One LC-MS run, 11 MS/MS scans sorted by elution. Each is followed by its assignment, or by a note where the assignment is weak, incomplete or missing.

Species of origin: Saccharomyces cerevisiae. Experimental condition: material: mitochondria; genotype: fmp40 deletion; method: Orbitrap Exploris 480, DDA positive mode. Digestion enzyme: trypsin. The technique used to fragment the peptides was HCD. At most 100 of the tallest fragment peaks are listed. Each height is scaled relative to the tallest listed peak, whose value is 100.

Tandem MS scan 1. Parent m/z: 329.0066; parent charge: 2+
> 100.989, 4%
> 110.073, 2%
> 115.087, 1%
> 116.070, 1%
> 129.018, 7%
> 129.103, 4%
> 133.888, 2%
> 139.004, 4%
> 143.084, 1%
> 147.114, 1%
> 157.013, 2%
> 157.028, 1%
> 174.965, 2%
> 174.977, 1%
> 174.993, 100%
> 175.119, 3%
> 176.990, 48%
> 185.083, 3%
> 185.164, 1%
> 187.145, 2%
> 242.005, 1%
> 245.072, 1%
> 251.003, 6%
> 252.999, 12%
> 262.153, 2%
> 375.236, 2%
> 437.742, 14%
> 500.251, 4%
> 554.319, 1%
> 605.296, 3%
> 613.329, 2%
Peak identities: nothing assigned
Assignment: none found

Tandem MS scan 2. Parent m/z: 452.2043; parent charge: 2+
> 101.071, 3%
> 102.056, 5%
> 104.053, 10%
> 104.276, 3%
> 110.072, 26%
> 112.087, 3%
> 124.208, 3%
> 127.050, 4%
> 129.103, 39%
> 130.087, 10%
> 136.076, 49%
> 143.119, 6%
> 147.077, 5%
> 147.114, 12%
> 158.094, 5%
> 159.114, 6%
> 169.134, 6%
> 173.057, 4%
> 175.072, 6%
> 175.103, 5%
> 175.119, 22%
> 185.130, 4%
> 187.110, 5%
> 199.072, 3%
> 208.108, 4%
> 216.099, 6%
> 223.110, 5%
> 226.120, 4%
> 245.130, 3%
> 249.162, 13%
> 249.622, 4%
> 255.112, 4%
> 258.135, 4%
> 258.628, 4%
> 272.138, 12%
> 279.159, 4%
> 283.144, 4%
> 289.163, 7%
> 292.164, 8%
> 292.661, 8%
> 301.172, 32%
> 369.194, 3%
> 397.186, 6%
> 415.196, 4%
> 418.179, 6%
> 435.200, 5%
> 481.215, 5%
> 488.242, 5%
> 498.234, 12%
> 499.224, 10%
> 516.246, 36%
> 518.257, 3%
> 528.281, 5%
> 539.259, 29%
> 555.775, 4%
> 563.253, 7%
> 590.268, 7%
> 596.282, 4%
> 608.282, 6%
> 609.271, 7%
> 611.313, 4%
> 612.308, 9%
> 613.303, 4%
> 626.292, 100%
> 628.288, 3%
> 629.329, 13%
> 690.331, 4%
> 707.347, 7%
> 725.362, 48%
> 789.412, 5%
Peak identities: nothing assigned
Assignment: unknown

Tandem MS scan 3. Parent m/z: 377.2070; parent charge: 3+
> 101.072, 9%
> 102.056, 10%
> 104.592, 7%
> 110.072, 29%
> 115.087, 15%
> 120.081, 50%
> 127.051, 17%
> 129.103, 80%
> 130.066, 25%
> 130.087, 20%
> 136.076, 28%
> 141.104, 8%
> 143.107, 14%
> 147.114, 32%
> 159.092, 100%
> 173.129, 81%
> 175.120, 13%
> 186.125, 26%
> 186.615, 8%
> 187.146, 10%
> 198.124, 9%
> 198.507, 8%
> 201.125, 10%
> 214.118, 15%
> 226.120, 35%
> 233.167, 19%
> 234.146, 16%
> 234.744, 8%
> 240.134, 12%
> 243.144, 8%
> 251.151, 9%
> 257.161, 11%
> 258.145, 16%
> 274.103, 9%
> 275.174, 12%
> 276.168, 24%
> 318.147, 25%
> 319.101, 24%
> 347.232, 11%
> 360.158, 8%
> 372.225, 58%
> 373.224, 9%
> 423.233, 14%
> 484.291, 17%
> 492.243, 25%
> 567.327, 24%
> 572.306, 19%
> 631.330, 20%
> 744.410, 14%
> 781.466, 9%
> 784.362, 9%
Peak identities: 101.072 (immonium Q), 102.056 (immonium E), 129.103 (y1-H2O), 130.087 (y1-NH3), 147.114 (y1), 159.092 (immonium W), 173.129 (a2), 186.615 (y3++), 201.125 (b2), 257.161 (y2-H2O), 258.145 (y2-NH3), 275.174 (y2), 372.225 (y3), 492.243 (b8++), 572.306 (b5), 784.362 (y6-NH3)
Assignment: SLKENWPQK, probability 0.98
Mods: none; Calculated monoisotopic mass: 1128.5928 Da; Matched intensity: 46%; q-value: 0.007; Protein: Homocitrate dehydratase, mitochondrial (ACO2, P39533); Residues: 368-376

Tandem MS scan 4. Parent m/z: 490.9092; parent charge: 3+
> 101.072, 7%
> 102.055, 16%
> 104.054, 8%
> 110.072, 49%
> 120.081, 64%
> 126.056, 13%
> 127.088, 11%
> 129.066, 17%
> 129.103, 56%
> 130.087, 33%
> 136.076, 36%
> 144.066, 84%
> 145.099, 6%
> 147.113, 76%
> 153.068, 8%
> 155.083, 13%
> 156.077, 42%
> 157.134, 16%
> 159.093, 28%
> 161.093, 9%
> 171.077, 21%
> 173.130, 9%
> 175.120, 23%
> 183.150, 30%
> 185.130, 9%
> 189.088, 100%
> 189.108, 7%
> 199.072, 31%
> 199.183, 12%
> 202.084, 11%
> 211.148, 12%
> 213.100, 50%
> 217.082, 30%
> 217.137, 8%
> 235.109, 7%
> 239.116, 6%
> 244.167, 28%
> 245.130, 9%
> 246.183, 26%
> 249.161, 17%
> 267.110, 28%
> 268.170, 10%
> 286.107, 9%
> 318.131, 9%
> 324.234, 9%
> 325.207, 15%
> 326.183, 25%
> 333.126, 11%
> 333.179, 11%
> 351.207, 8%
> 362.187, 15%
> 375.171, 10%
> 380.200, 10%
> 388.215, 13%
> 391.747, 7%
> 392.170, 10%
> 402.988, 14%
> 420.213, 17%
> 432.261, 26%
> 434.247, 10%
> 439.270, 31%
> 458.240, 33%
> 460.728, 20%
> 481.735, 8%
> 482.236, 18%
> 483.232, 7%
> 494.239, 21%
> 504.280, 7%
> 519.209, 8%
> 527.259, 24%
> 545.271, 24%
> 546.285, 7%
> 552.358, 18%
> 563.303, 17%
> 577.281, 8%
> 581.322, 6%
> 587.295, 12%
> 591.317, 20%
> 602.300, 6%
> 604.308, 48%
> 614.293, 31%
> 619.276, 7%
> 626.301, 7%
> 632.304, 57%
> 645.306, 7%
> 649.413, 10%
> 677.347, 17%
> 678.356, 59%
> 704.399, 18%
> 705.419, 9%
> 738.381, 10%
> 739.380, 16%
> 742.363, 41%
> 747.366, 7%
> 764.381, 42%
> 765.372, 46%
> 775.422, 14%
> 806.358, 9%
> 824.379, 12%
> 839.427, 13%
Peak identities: 104.054 (immonium M), 120.081 (immonium F), 129.103 (y1-H2O), 130.087 (y1-NH3), 147.113 (y1), 326.183 (b3-NH3), 351.207 (y3), 388.215 (y7-CH4SO++), 392.170 (int. PFM(ox)), 420.213 (y7++), 458.240 (b4), 527.259 (b5-H2O), 545.271 (b5), 604.308 (a6), 614.293 (b6-H2O), 632.304 (b6), 645.306 (y5), 742.363 (y6), 775.422 (y7-CH4SO), 839.427 (y7)
Assignment: RVSDSSPPFM(ox)FGK, probability 0.99
Mods: oxidation on M10; Calculated monoisotopic mass: 1469.6973 Da; Matched intensity: 29%; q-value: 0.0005; Protein: Fatty aldehyde dehydrogenase HFD1 (HFD1, Q04458); Residues: 109-121
Probable co-eluting peptide: DTSNMWVK, 2+, precursor 490.73. Ions: 217.082 (b2), 246.183 (y2), 432.261 (y3), 563.303 (y4), 677.347 (y5), 764.381 (y6)

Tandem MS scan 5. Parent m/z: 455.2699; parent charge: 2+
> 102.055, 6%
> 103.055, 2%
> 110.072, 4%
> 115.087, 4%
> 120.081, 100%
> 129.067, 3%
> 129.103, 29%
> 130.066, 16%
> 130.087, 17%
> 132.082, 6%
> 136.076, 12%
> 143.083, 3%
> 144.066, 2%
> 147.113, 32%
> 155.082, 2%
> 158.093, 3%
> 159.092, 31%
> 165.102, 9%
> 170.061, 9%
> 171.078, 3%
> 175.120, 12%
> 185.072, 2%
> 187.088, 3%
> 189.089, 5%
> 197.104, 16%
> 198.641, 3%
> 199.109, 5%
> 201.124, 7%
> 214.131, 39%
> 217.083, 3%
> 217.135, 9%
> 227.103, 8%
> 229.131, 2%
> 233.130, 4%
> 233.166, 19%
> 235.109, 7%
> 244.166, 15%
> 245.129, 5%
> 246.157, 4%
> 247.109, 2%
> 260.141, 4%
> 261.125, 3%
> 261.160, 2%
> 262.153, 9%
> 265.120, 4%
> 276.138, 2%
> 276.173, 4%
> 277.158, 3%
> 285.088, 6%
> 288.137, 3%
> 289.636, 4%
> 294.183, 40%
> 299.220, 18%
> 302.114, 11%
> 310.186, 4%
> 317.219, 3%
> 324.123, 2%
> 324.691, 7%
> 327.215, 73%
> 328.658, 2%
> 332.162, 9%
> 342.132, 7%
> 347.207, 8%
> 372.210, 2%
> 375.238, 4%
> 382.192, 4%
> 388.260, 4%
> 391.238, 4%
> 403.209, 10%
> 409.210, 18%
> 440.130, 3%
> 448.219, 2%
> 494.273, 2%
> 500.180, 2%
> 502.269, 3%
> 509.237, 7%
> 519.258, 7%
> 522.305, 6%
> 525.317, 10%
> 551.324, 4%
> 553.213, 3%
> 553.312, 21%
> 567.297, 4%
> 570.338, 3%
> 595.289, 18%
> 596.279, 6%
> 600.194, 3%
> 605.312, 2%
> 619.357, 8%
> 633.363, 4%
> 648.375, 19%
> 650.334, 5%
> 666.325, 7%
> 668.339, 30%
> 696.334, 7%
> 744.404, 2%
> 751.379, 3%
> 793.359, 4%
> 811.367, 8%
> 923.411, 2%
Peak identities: 120.081 (immonium F), 129.103 (y1-H2O), 130.087 (y1-NH3), 147.113 (y1), 276.173 (y2-H2O), 277.158 (y2-NH3), 294.183 (y2), 409.210 (y3), 650.334 (y5-H2O), 668.339 (y5)
Assignment: KIMKDFK, probability 0.40; or IFPYAAVK via the M+1 peak, probability 0.30

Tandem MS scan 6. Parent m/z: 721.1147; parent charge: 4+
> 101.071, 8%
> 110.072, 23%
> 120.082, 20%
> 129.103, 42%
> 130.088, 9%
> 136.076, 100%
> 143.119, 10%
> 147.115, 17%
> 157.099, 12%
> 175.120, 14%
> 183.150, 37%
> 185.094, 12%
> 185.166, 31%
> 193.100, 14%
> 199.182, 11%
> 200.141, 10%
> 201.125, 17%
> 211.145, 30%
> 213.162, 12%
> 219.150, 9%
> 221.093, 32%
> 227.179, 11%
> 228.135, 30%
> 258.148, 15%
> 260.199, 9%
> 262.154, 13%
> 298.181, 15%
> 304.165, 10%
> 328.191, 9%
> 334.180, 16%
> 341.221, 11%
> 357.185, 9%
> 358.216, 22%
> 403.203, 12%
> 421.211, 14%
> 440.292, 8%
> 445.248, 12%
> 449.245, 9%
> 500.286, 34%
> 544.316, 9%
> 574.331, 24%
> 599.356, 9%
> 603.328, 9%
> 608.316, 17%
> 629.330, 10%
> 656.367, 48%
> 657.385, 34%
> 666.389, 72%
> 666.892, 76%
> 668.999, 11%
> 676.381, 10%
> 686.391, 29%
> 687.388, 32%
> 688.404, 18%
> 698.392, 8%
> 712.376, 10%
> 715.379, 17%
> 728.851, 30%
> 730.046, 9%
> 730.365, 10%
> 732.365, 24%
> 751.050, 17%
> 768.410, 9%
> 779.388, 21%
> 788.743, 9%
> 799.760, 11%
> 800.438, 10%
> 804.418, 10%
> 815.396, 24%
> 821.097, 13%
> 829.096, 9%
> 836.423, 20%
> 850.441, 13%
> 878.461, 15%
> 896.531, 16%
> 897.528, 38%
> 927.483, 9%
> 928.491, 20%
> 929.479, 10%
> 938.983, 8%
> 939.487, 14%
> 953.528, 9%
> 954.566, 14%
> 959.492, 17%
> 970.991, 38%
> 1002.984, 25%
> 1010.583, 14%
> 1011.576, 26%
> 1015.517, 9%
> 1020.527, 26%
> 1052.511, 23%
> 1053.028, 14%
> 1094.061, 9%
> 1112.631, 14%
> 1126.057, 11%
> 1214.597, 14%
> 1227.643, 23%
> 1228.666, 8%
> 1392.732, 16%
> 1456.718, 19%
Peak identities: 101.071 (immonium Q), 110.072 (immonium H), 120.082 (immonium F), 136.076 (immonium Y), 175.120 (y1), 193.100 (a2), 221.093 (b2), 258.148 (int. GIS), 262.154 (y2), 298.181 (int. ISP), 334.180 (b3), 341.221 (int. VQI), 358.216 (int. PLF), 403.203 (b4-H2O), 421.211 (b4), 445.248 (int. SPLF), 544.316 (int. PLFVS), 668.999 (y17+++), 715.379 (y6-CH4SO), 728.851 (y12++), 751.050 (y19+++), 779.388 (y6), 788.743 (y20+++), 804.418 (y14-CH4SO++), 821.097 (y21+++), 836.423 (y14++), 878.461 (y7), 970.991 (y17-CH4SO++), 1002.984 (y17++), 1015.517 (y8), 1020.527 (y18-CH4SO++), 1052.511 (y18++), 1094.061 (y19-CH4SO++), 1126.057 (y19++), 1456.718 (y12)
Assignment: YGISPLFVSM(ox)VSKPSEQHVQIM(ox)ESR, probability 0.99
Mods: oxidation on M10 and oxidation on M22; Calculated monoisotopic mass: 2880.4150 Da; Matched intensity: 36%; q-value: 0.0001; Protein: Large ribosomal subunit protein mL58 (MRPL20, P22354); Residues: 142-166

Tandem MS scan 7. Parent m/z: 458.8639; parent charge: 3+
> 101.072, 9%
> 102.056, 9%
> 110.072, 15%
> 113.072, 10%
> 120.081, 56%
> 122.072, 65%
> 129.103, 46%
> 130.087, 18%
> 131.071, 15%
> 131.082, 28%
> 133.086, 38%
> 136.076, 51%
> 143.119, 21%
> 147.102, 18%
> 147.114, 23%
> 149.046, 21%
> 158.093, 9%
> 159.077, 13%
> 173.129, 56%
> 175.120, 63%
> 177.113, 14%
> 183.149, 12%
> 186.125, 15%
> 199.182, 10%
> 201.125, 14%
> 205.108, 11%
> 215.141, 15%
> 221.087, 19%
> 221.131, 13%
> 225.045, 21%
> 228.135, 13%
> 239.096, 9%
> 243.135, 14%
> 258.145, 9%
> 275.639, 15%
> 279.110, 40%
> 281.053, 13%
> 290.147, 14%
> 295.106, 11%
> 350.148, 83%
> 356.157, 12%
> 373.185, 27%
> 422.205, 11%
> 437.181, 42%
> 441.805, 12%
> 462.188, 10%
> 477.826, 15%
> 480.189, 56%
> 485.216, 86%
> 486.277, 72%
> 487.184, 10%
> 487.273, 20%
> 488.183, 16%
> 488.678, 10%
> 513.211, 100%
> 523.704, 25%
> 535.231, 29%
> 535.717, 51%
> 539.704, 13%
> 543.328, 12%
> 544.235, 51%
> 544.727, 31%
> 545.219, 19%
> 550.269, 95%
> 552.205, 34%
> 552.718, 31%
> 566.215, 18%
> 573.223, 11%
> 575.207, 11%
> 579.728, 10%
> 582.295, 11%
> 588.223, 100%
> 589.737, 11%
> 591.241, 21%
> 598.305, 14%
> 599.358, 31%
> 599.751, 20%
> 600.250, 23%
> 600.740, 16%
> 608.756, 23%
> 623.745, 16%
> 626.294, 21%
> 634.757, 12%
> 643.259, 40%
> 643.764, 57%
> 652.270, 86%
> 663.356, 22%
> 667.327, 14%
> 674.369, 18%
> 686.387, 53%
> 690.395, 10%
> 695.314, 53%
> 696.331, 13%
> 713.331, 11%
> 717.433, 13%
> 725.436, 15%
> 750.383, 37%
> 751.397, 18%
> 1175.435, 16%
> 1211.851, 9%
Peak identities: nothing assigned
Assignment: unassigned

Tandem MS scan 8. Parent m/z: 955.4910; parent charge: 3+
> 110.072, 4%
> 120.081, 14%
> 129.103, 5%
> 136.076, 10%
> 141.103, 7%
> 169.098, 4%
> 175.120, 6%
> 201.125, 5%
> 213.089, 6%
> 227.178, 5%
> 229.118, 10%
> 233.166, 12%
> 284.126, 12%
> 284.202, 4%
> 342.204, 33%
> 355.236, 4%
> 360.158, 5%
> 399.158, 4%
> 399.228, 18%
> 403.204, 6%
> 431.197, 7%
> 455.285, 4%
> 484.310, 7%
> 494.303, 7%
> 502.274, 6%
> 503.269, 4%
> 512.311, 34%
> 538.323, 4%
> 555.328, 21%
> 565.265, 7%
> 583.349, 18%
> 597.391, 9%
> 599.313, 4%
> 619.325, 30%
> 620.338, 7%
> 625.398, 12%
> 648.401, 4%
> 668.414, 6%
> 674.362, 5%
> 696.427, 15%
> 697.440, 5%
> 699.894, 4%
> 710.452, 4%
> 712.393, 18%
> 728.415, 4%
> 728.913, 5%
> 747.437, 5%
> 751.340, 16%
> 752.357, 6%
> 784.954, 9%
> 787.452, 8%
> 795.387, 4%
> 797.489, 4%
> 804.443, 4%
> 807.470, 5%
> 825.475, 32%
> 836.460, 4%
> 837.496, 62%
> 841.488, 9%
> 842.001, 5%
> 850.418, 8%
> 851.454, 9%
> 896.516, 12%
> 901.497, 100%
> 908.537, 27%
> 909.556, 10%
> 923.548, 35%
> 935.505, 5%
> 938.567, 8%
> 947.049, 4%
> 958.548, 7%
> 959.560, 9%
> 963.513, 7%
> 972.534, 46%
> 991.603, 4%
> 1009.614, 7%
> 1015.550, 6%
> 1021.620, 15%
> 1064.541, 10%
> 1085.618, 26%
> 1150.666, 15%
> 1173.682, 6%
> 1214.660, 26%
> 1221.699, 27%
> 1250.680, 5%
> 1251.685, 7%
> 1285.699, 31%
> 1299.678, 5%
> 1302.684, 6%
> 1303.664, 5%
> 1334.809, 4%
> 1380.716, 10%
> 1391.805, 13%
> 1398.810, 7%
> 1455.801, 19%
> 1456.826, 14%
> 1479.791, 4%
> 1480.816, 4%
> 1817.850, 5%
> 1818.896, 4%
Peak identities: 110.072 (immonium H), 120.081 (immonium F), 175.120 (y1), 233.166 (a2), 565.265 (y5), 751.340 (y6), 795.387 (y14++), 850.418 (y7), 963.513 (y8), 1064.541 (y9), 1817.850 (y16)
Assignment: FLPTGPIAHLPMPENNATLVWSSSER, probability 0.90
Mods: none; Calculated monoisotopic mass: 2863.4327 Da; Matched intensity: 8%; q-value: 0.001; Protein: Ubiquinone biosynthesis monooxygenase COQ6, mitochondrial (COQ6, P53318); Residues: 244-269

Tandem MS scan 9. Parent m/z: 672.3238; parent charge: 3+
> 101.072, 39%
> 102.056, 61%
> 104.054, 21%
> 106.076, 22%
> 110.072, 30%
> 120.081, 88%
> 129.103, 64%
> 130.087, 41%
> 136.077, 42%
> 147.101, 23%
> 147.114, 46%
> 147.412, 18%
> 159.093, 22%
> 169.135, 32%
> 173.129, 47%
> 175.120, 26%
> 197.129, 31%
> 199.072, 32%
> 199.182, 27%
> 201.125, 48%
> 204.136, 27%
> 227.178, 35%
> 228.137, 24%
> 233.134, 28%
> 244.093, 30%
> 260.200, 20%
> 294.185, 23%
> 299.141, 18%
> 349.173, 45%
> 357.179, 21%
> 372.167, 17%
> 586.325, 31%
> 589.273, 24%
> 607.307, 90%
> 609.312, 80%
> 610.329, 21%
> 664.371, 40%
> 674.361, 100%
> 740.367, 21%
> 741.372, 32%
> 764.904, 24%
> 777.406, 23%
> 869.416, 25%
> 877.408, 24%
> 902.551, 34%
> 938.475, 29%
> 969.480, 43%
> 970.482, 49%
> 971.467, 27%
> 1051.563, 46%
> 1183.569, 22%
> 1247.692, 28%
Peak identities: 101.072 (immonium Q), 102.056 (immonium E), 104.054 (immonium M), 120.081 (immonium F), 129.103 (y1-H2O), 130.087 (y1-NH3), 147.114 (y1), 197.129 (b2-CH4SO), 233.134 (a2), 349.173 (y3), 372.167 (b3-H2O), 589.273 (b5), 740.367 (y6), 869.416 (y15-NH3++), 969.480 (y8), 970.482 (y8 isotope)
Assignment: M(ox)IEQASEQITQMFLSDK, probability 0.90
Mods: oxidation on M1; Calculated monoisotopic mass: 2013.9387 Da; Matched intensity: 35%; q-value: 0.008; Protein: Mitochondrial escape protein 2 (YME2, P32843); Residues: 683-699

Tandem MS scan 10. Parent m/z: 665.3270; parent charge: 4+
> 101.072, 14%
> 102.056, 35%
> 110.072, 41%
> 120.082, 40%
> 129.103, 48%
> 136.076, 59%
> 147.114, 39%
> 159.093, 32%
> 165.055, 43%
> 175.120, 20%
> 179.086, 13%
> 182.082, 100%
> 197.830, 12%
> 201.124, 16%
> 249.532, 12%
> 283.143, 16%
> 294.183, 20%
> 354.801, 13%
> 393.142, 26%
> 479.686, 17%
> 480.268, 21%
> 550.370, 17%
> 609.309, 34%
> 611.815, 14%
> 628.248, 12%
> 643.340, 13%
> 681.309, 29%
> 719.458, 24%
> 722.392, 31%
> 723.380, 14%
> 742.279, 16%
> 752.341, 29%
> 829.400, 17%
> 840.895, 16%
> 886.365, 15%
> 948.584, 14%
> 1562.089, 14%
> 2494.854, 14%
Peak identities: nothing assigned
Assignment: no reliable match

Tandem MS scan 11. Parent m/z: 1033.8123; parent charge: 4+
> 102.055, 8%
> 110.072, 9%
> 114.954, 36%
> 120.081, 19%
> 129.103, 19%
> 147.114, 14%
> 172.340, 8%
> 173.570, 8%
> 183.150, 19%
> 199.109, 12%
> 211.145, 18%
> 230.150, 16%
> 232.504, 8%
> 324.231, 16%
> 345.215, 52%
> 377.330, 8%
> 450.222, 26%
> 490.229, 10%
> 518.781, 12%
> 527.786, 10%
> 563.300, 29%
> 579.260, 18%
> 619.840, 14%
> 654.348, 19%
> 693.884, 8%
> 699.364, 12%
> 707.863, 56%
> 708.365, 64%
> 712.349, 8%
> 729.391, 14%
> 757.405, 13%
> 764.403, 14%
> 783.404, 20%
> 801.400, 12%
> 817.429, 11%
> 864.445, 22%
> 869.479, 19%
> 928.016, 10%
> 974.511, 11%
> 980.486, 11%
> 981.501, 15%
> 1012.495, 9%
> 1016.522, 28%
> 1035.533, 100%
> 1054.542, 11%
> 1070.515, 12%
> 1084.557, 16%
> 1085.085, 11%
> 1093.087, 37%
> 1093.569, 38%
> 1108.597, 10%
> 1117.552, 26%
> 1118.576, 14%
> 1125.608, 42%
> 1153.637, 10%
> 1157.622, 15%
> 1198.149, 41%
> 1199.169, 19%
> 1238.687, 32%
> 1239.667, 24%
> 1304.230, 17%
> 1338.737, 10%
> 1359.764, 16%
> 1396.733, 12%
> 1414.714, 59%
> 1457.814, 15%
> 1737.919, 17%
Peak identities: 102.055 (a1), 110.072 (immonium H), 120.081 (immonium F), 129.103 (y1-H2O), 147.114 (y1), 183.150 (int. LP-CO), 199.109 (int. PT), 211.145 (int. LP), 230.150 (y2-H2O), 324.231 (int. IPI), 345.215 (y3), 518.781 (b10-H2O++), 527.786 (b10++), 563.300 (b11++), 619.840 (b12++), 707.863 (y13++), 708.365 (y13++ isotope), 712.349 (int. PTVHYN), 757.405 (b15++), 764.403 (y14++), 817.429 (y8), 864.445 (b17++), 869.479 (y16++), 980.486 (y9), 1054.542 (b10), 1084.557 (b21-NH3++), 1093.087 (b21++), 1117.552 (y10), 1125.608 (b11), 1153.637 (y21++), 1198.149 (b23++), 1238.687 (b12), 1338.737 (y25++), 1359.764 (b26++), 1414.714 (y13), 1737.919 (y16)
Assignment: ERLPGISETAAIFAGVDVTKEPIPIIPTVHYNMGGIPTK, probability 0.90
Mods: none; Calculated monoisotopic mass: 4131.2078 Da; Matched intensity: 59%; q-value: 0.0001; Protein: Succinate dehydrogenase [ubiquinone] flavoprotein subunit, mitochondrial (SDH1, Q00711); Residues: 369-407